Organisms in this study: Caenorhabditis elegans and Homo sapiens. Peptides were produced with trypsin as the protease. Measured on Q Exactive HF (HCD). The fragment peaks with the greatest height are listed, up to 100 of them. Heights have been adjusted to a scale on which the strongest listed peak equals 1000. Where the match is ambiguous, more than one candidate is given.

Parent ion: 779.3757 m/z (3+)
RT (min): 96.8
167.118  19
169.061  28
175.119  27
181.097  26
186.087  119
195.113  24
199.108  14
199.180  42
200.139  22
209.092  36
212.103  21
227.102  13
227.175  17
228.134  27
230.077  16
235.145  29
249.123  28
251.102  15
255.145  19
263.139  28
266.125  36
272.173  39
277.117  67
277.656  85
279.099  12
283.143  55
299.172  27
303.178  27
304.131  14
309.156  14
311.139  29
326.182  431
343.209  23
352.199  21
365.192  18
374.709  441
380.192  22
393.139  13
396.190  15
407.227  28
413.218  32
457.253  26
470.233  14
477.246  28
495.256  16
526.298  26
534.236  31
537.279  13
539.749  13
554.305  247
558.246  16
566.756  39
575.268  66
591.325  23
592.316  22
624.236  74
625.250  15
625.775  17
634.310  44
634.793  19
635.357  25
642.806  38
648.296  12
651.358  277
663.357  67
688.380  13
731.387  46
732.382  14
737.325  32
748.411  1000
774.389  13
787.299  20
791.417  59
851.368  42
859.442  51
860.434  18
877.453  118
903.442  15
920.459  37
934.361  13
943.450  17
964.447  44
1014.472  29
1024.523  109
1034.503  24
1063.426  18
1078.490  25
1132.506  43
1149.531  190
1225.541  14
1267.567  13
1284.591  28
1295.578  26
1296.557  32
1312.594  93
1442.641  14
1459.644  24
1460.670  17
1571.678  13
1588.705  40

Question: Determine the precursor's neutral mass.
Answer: The expression (m/z − 1.00728) × 3 evaluates to 2335.105 Da.

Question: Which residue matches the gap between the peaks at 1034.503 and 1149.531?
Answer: The residue matching the gap of 115.028 is aspartate (D), residue mass 115.027.

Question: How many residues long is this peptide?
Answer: 20 residues.

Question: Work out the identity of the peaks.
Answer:
m/z 175.119: y1 +R
m/z 272.173: y2 +P
m/z 343.209: y3 +A
m/z 457.253: y4 +N
m/z 554.305: y5 +P
m/z 277.656: y5 2+
m/z 651.358: y6 +P
m/z 326.182: y6 2+
m/z 748.411: y7 +P
m/z 374.709: y7 2+
m/z 877.453: y8 +E
m/z 1024.523: y9 +F
m/z 186.087: b2 +AN
m/z 299.172: b3 +L
m/z 413.218: b4 +N
m/z 526.298: b5 +I
m/z 663.357: b6 +H
m/z 791.417: b7 +Q
m/z 920.459: b8 +E
m/z 1034.503: b9 +N
m/z 1149.531: b10 +D
m/z 575.268: b10 2+
m/z 1312.594: b11 +Y
m/z 1588.705: b13 +FE
m/z 255.145: y2-NH3
m/z 537.279: y5-NH3
m/z 731.387: y7-NH3
m/z 859.442: y8-H2O
m/z 860.434: y8-NH3
m/z 1284.591: y11-H2O
m/z 642.806: y11-H2O 2+
m/z 169.061: b2-NH3
m/z 396.190: b4-NH3
m/z 774.389: b7-NH3
m/z 1132.506: b10-NH3
m/z 566.756: b10-NH3 2+
m/z 1295.578: b11-NH3
m/z 1442.641: b12-NH3
m/z 1571.678: b13-NH3
m/z 167.118: int(PP-CO)
m/z 195.113: int(PP)
m/z 199.108: int(EP-CO)
m/z 200.139: int(NL-CO)
m/z 209.092: int(EP-H2O)
m/z 212.103: int(PN)
m/z 227.102: int(EP)
m/z 228.134: int(NL)
m/z 230.077: int(ND)
m/z 249.123: int(FE-CO)
m/z 251.102: int(DY-CO)
m/z 266.125: int(HQ)
m/z 277.117: int(FE)
m/z 279.099: int(DY)
m/z 283.143: int(PNA)
m/z 309.156: int(PPN)
m/z 311.139: int(YF)
m/z 365.192: int(NIH)
m/z 380.192: int(PPNA)
m/z 393.139: int(NDY)
m/z 477.246: int(PPPNA)

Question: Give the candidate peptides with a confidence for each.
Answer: {"ANLNIHQENDYFEPPPNAPR": "secure"}